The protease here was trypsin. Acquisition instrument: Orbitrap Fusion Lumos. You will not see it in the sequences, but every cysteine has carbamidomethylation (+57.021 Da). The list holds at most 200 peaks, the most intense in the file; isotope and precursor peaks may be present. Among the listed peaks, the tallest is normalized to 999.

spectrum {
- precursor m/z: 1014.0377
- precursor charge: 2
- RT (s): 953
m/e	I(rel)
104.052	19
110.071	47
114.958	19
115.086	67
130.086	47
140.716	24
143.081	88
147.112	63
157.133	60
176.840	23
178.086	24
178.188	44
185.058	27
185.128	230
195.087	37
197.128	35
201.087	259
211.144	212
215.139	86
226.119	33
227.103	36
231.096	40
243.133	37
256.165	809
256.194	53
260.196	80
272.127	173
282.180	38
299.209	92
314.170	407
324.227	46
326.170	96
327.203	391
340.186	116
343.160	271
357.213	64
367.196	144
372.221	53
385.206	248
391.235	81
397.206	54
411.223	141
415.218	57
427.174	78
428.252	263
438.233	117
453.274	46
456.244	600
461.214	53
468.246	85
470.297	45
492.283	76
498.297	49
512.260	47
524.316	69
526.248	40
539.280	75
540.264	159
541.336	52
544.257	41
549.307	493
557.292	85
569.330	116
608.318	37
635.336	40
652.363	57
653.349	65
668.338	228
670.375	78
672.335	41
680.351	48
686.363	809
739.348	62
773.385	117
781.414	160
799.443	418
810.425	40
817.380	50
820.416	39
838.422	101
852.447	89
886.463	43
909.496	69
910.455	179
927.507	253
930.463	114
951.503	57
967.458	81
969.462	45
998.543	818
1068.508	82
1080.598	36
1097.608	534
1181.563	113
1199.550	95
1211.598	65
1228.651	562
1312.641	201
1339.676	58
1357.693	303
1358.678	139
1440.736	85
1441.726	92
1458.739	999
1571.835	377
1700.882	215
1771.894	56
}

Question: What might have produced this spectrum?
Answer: AALAEITEMVAQLHGTMIK
Chance of being right: 99%

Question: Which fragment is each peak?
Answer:
  104.052 imm M
  110.071 imm H
  115.086 a2
  130.086 y1-NH3
  143.081 b2
  147.112 y1
  157.133 AL-CO internal
  185.128 AL internal
  195.087 HG internal
  197.128 IT-H2O internal
  201.087 AE internal
  215.139 IT internal
  231.096 TE internal
  243.133 EI internal
  256.165 b3
  260.196 y2
  299.209 a4
  314.170 LAE internal
  327.203 b4
  385.206 ALAE internal
  391.235 y3
  415.218 AEIT internal
  427.174 HGTM internal
  428.252 a5
  438.233 b5-H2O
  456.244 b5
  492.283 y4
  541.336 a6
  549.307 y5
  569.330 b6
  652.363 b7-H2O
  670.375 b7
  686.363 y6
  781.414 b8-H2O
  799.443 y7
  886.463 y16 2+
  909.496 y8-H2O
  927.507 y8
  930.463 b9
  998.543 y9
  1080.598 y10-NH3
  1097.608 y10
  1211.598 b12-NH3
  1228.651 y11
  1339.676 y12-H2O
  1357.693 y12
  1440.736 y13-H2O
  1441.726 y13-NH3
  1458.739 y13
  1571.835 y14
  1700.882 y15
  1771.894 y16